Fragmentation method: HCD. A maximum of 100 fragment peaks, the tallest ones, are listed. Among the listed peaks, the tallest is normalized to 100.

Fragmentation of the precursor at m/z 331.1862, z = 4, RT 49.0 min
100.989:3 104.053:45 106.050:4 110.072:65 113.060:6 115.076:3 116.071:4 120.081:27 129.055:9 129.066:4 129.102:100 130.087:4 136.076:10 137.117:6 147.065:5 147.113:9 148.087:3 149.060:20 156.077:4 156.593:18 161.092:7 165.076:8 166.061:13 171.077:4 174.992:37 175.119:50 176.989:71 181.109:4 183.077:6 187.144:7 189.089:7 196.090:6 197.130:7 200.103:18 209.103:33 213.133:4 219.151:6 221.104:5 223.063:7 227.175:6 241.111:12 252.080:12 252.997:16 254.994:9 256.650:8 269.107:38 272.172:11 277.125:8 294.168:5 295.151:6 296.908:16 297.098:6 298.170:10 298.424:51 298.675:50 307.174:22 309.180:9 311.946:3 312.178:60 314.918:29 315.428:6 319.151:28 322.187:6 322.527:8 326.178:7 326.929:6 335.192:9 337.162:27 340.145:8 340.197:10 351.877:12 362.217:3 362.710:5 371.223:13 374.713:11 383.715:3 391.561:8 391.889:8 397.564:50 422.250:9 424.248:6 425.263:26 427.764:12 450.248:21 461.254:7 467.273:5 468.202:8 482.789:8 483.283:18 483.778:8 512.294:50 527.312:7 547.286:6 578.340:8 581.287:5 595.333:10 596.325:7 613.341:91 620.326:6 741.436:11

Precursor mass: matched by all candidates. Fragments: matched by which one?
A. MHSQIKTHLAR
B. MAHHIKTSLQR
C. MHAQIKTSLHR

Candidate C: MHAQIKTSLHR.

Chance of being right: 99%
Peak assignments: y1 (175.119), y2 (312.178), y2++ (156.593), y3 (425.263), y3++ (213.133), y4 (512.294), y4++ (256.650), y5 (613.341), y5++ (307.174), y6 (741.436), y6++ (371.223), y7++ (427.764), y9++ (527.312), y9+++ (351.877), y10+++ (397.564), y10++++ (298.424), b2 (269.107), b3 (340.145), b4 (468.202), b5 (581.287), y2-H2O (294.168), y2-NH3 (295.151), y5-H2O (595.333), y5-H2O++ (298.170), y6-H2O++ (362.217), y6-NH3++ (362.710), y8-H2O++ (482.789), y8-NH3++ (483.283), a2 (241.111), p-NH3++++ (326.929), int TS-CO (161.092), int TS-H2O (171.077), int HA-CO (181.109), int TS (189.089), int AQ (200.103), int HA (209.103), int HAQ (337.162), int HAQI (450.248), Imm-M (104.053), Imm-H (110.072), y10++++ 13C (298.675)